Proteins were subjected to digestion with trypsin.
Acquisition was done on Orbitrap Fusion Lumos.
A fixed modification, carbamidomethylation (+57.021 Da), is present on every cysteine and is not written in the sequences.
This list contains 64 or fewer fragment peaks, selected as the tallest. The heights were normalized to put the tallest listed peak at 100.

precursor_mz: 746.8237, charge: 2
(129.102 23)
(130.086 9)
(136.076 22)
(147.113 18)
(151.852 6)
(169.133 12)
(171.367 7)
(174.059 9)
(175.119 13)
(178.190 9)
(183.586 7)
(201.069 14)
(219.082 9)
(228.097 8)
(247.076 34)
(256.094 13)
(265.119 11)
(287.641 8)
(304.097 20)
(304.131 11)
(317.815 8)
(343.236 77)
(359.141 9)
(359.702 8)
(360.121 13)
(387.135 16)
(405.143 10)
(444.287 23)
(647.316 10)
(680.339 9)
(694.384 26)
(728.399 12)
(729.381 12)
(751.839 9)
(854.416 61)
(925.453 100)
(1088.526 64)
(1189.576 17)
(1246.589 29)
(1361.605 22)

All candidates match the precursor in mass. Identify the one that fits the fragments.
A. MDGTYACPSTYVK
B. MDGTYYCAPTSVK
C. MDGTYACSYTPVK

Chosen: C (MDGTYACSYTPVK). Ion types: b and y; matched: 11 for A, 9 for B and 13 for C.

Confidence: very strong
Matched peaks: 129.102 -> y1-H2O, 130.086 -> y1-NH3, 136.076 -> immonium Y, 147.113 -> y1, 219.082 -> a2, 247.076 -> b2, 265.119 -> int(TY), 304.097 -> b3, 343.236 -> y3, 387.135 -> b4-H2O, 405.143 -> b4, 444.287 -> y4, 694.384 -> y6, 854.416 -> y7, 925.453 -> y8, 1088.526 -> y9, 1189.576 -> y10, 1246.589 -> y11, 1361.605 -> y12